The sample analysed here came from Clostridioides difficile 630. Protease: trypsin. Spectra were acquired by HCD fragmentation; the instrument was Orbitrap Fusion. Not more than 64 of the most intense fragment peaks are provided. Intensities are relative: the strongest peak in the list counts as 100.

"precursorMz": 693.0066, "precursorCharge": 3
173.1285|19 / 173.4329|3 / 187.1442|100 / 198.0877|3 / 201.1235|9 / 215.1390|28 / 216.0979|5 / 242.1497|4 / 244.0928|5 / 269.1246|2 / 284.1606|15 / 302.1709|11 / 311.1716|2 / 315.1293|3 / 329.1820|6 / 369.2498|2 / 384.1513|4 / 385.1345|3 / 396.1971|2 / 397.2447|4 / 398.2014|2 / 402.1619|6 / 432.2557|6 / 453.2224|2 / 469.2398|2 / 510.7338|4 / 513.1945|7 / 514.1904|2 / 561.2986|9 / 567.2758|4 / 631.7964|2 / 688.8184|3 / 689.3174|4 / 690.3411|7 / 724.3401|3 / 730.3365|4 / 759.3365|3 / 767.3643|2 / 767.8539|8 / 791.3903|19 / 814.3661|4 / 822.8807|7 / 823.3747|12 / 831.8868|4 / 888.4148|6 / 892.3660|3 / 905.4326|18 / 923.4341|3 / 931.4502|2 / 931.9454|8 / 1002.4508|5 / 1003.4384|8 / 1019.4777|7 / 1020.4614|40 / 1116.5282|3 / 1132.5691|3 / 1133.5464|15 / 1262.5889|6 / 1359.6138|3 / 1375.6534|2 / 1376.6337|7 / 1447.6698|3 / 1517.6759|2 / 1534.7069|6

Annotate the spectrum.
432.2557  y3
561.2986  y4
690.3411  y5
791.3903  y6
396.1971  y6^2+
905.4326  y7
453.2224  y7^2+
1020.4614  y8
510.7338  y8^2+
1133.5464  y9
567.2758  y9^2+
1262.5889  y10
631.7964  y10^2+
1376.6337  y11
688.8184  y11^2+
1447.6698  y12
724.3401  y12^2+
1534.7069  y13
767.8539  y13^2+
831.8868  y14^2+
888.4148  y15^2+
931.9454  y16^2+
215.1390  b2
302.1709  b3
1002.4508  y8-18
1003.4384  y8-17
1116.5282  y9-17
1359.6138  y11-17
1517.6759  y13-17
759.3365  y13-17^2+
822.8807  y14-18^2+
823.3747  y14-17^2+
923.4341  y16-17^2+
284.1606  b3-18
397.2447  b4-18
187.1442  a2
173.1285  internal LS-28
198.0877  internal QS-18
201.1235  internal LS
216.0979  internal QS
242.1497  internal LQ
244.0928  internal NE
311.1716  internal SLQ-18
315.1293  internal ANE
329.1820  internal SLQ
402.1619  internal SANE
689.3174  y11^2+ isotope

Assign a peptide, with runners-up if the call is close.
1. TLSLQSANEIN(deam)NTEEREK: firm